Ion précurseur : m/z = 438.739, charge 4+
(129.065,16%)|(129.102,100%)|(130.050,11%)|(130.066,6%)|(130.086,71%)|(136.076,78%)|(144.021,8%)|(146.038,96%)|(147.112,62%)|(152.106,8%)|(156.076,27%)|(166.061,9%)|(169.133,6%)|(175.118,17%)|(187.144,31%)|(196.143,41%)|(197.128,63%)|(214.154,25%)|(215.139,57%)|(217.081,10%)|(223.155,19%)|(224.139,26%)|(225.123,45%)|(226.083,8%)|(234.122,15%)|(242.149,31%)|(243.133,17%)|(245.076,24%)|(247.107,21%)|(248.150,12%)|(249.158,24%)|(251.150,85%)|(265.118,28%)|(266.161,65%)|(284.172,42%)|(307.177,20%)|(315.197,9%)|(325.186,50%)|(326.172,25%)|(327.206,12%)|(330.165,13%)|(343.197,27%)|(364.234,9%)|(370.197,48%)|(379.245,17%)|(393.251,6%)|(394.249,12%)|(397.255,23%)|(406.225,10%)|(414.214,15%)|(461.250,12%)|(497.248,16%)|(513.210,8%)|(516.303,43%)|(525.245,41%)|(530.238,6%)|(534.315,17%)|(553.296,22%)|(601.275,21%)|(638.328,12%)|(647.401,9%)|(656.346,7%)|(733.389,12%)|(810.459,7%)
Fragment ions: 129.10 y1-18 | 130.09 y1-17 | 136.08 Y immonium | 147.11 y1 | 214.15 a2 | 224.14 b2-18 | 225.12 b2-17 | 242.15 b2 | 266.16 y2-18 | 284.17 y2 | 315.20 a3 | 325.19 b3-18 | 326.17 b3-17 | 330.17 int(TLD) | 343.20 b3 | 364.23 int(IHL) | 379.25 y3-18 | 397.26 y3 | 414.21 int(YIH) | 461.25 y7-18^2 | 516.30 y4-18 | 534.32 y4 | 553.30 b5-18 | 647.40 y5 | 810.46 y6
Shortlist:
* QLTLDELEYIHLHK (prob. 0.99)
PTMs: none | Calculated mass: 1750.9254 Da | Explained intensity: 49% | Cleavages seen: 8 of 13 | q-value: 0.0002 | Source protein: Farnesyl diphosphate synthase (BG04_1373, A0A0B6AJ33) | Taxon: Priestia megaterium | Order taken from the database: Q1-L2, L4-E8

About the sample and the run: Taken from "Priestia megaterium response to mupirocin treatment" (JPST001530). The sample analysed here came from Priestia megaterium NBRC 15308 = ATCC 14581. Recorded for this sample: strain: NBRC 15308 (ATCC 14581). Proteins were digested with trypsin. The instrument was Q Exactive.